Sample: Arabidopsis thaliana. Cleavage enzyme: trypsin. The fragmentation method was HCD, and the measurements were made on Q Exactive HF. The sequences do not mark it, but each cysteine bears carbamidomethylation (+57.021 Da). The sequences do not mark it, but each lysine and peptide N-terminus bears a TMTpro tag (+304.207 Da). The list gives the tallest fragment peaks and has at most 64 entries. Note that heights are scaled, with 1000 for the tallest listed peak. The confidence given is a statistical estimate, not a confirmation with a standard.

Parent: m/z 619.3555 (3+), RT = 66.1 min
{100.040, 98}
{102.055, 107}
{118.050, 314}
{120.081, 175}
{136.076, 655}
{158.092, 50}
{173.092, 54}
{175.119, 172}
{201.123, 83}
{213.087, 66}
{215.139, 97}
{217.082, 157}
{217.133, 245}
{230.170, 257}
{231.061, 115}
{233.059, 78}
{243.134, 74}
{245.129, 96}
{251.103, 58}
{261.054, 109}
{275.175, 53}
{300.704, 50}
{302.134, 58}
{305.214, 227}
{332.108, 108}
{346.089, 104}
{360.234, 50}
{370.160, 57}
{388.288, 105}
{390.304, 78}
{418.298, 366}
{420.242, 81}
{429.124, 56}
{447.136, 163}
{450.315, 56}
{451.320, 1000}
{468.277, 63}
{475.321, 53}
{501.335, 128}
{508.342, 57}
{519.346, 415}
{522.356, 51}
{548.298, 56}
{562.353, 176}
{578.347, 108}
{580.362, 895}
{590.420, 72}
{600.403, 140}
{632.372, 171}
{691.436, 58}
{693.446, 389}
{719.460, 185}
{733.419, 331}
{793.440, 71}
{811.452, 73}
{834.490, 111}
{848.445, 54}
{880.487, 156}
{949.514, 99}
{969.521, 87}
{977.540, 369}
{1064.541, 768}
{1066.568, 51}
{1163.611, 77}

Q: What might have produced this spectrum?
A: LTVTDDDVIEK
Posterior probability: 99%

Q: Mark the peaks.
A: imm(E) (102.055), internal TV (201.123), internal IE-CO (215.139), internal TD (217.082), internal DD (231.061), internal IE (243.134), tag ion (305.214), internal TDD (332.108), internal DDD (346.089), a1 (390.304), b1 (418.298), internal TDDD (447.136), y1 (451.320), b2-H2O (501.335), b2 (519.346), y2-H2O (562.353), y2 (580.362), a3 (590.420), b3-H2O (600.403), y3 (693.446), b4 (719.460), b5 (834.490), b6 (949.514), b7 (1064.541), b8 (1163.611)

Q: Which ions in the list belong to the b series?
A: b1, b2, b4, b5, b6, b7 and b8.

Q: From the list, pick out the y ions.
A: y1, y2 and y3.

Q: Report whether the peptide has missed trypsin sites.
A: Missed cleavages: none.